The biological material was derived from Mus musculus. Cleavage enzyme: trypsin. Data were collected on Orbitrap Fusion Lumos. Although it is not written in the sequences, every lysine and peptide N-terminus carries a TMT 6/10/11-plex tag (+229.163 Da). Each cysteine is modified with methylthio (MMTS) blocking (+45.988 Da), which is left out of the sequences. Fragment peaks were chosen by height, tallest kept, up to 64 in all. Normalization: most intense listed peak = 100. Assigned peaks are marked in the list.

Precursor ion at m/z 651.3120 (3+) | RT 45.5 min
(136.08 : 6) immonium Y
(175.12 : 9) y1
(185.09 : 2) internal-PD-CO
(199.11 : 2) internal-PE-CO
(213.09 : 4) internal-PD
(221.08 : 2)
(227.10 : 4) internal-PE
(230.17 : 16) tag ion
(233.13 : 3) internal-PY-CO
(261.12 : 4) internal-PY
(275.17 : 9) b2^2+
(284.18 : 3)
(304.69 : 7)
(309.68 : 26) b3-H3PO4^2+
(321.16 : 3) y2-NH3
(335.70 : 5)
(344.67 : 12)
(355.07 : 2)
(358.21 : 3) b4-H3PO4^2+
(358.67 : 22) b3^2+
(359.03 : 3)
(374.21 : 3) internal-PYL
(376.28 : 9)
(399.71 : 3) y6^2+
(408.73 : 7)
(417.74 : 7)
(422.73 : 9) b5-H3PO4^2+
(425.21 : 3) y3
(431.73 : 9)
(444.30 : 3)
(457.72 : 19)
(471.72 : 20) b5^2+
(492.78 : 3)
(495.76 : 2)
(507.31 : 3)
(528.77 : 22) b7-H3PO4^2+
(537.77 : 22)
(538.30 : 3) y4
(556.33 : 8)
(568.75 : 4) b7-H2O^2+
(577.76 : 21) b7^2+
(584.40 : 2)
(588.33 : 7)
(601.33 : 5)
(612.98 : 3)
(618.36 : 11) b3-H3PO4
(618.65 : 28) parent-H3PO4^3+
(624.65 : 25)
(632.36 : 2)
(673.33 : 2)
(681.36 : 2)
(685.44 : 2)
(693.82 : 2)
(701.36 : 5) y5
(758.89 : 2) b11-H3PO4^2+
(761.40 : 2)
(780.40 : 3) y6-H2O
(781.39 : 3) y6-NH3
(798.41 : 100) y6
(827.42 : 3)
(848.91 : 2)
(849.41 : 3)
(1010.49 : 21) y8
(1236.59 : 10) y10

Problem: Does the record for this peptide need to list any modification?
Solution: Yes, it is modified: phosphorylation on S3.

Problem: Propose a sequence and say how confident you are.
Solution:
1) YRS[+79.9663]PEPDPYLSYR: 0.99

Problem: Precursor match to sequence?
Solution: The error is +3.2 ppm, given a calculated m/z of 651.3099.

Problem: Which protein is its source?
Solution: Dual specificity protein kinase CLK3 (Clk3, O35492), residues 7 to 19.